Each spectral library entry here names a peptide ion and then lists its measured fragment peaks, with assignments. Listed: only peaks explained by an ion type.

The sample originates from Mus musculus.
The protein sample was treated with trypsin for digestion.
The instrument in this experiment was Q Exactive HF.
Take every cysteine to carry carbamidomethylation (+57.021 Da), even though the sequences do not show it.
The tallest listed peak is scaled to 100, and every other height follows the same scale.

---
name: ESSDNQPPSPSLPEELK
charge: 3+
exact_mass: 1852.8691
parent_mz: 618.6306
mz: [101.071, 102.055, 129.102, 130.086, 147.113, 157.097, 185.092, 189.087, 201.123, 217.082, 260.196, 282.145, 308.171, 356.144, 456.757, 491.264, 597.323, 615.333, 643.228, 661.241, 728.419, 815.452, 912.503, 981.524, 1096.589]
intensity: [10.4, 40.3, 68.3, 29.1, 45.6, 14.7, 44.2, 15.3, 13.9, 10.5, 13.8, 35.0, 31.6, 11.8, 57.7, 12.8, 95.8, 100.0, 14.5, 18.4, 11.2, 12.6, 56.9, 11.9, 30.1]
annotation: ["Imm-Q", "a1", "y1-H2O", "y1-NH3", "y1", "internal PS-CO", "internal PS", "a2", "internal SL", "b2", "y2", "internal PPS", "y5(2+)", "internal PEE", "y8(2+)", "y9-H2O(2+)", "y11(2+)", "y5", "b6-H2O", "b6", "y6", "y7", "y8", "y9-H2O", "y10"]
Confidence in the match: 99%

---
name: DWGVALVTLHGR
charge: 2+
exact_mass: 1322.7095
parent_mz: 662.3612
mz: [110.071, 129.102, 157.097, 157.133, 159.091, 171.112, 173.128, 175.119, 185.128, 201.123, 228.133, 232.140, 244.107, 274.118, 284.102, 302.113, 341.702, 352.172, 359.134, 369.198, 398.245, 430.207, 433.762, 458.202, 482.282, 483.293, 501.242, 511.807, 529.240, 583.330, 642.325, 682.398, 795.482, 849.492, 866.519, 965.587, 1022.608]
intensity: [4.1, 8.9, 3.2, 2.9, 5.9, 3.4, 5.9, 9.1, 3.9, 4.5, 6.4, 10.7, 5.8, 44.2, 10.2, 33.8, 3.2, 2.8, 72.9, 16.6, 2.4, 9.1, 3.4, 12.1, 8.7, 3.0, 3.1, 5.1, 13.2, 39.1, 7.8, 44.5, 43.9, 4.4, 100.0, 12.1, 49.3]
annotation: ["Imm-H", "internal GV-CO", "internal GV", "internal AL-CO", "Imm-W", "internal VA", "internal VT-CO", "y1", "internal AL", "internal VT", "internal GVA", "y2", "internal WG", "a2", "b2-H2O", "b2", "y6(2+)", "y3-NH3", "b3", "y3", "y7(2+)", "a4", "y8(2+)", "b4", "y4", "y9(2+)", "a5", "y10(2+)", "b5", "y5", "b6", "y6", "y7", "y8-NH3", "y8", "y9", "y10"]
Confidence in the match: 99%

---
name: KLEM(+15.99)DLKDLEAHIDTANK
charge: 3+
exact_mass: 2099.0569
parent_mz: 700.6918
mz: [102.055, 104.053, 110.071, 129.102, 130.086, 147.112, 244.128, 251.120, 261.155, 332.191, 371.228, 399.707, 433.240, 435.226, 495.252, 499.748, 548.266, 556.288, 633.291, 661.353, 677.853, 679.361, 694.681, 695.020, 720.361, 734.389, 798.407, 834.414, 869.445, 897.941, 920.457, 920.949, 929.944, 954.485, 977.477, 977.981, 986.480, 998.483, 1226.600]
intensity: [3.7, 3.9, 8.3, 100.0, 14.5, 17.3, 3.9, 12.6, 12.0, 2.8, 3.5, 13.6, 16.2, 12.3, 4.3, 2.9, 10.1, 12.2, 7.1, 13.4, 3.6, 27.3, 3.4, 21.4, 10.6, 8.2, 11.9, 10.0, 13.5, 9.1, 3.0, 3.9, 9.1, 8.5, 7.3, 13.2, 8.2, 4.1, 4.3]
annotation: ["Imm-E", "Imm-M", "Imm-H", "y1-H2O", "y1-NH3", "y1", "y2-NH3", "b4-NH3(2+)", "y2", "y3", "b3", "y7(2+)", "y4", "y8(2+)", "b8(2+)", "y9(2+)", "y5", "y10(2+)", "b5", "y6", "y12(2+)", "parent-CH4SO(3+)", "parent-H2O(3+)", "parent-NH3(3+)", "b12(2+)", "y13(2+)", "y7", "b14(2+)", "y8", "y16-CH4SO(2+)", "b16(2+)", "y16-H2O(2+)", "y16(2+)", "y17-CH4SO(2+)", "b17(2+)", "y17-NH3(2+)", "y17(2+)", "y9", "y11"]
Confidence in the match: 99%

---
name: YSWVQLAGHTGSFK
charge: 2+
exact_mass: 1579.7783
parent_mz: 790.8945
mz: [101.071, 110.071, 120.081, 129.102, 130.086, 136.076, 147.112, 159.091, 223.107, 228.134, 246.123, 251.102, 258.159, 274.118, 286.155, 294.181, 373.186, 381.214, 414.212, 419.170, 437.180, 438.234, 508.254, 514.267, 514.762, 518.240, 536.248, 539.281, 572.807, 657.337, 664.305, 665.847, 676.338, 709.364, 715.350, 733.362, 781.885, 786.386, 804.399, 917.483, 1027.536, 1028.515, 1045.541, 1144.612]
intensity: [2.3, 1.9, 2.8, 9.7, 5.7, 29.9, 13.1, 100.0, 7.5, 2.9, 2.3, 9.3, 12.5, 10.5, 7.0, 3.2, 2.3, 2.8, 3.5, 42.1, 20.1, 7.1, 8.5, 3.2, 3.4, 2.4, 2.9, 12.3, 6.2, 2.1, 2.6, 8.4, 8.6, 3.2, 3.1, 31.4, 1.9, 6.9, 48.7, 36.8, 13.8, 33.4, 43.8, 21.1]
annotation: ["Imm-Q", "Imm-H", "Imm-F", "y1-H2O", "y1-NH3", "Imm-Y", "y1", "Imm-W", "a2", "internal VQ", "internal SW-CO", "b2", "internal WV-CO", "internal SW", "internal WV", "y2", "internal SWV", "y3", "internal WVQ", "b3-H2O", "b3", "y4", "a4", "y10-H2O(2+)", "y10-NH3(2+)", "b4-H2O", "b4", "y5", "y11(2+)", "y12-NH3(2+)", "b5", "y12(2+)", "y6", "y13(2+)", "y7-H2O", "y7", "parent-H2O(2+)", "y8-H2O", "y8", "y9", "y10-H2O", "y10-NH3", "y10", "y11"]
Confidence in the match: 99%